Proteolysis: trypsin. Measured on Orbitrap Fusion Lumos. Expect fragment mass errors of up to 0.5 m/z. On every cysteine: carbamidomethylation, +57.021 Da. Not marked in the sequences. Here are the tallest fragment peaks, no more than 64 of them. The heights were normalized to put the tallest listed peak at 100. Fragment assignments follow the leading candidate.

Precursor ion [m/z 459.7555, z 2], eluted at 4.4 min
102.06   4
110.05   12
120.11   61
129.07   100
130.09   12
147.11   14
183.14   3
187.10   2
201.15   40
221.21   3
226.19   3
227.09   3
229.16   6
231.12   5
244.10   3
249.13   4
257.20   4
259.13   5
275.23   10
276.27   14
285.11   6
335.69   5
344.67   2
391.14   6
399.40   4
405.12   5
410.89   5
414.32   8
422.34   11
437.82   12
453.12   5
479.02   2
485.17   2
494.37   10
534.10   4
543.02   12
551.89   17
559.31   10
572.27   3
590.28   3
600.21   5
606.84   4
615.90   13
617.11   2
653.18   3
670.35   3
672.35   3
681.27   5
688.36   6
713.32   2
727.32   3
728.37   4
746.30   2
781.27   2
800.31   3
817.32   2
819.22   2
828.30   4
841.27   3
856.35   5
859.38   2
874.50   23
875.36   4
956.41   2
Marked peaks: -
Possible sequences: none found
Neutral mass: 917.496 Da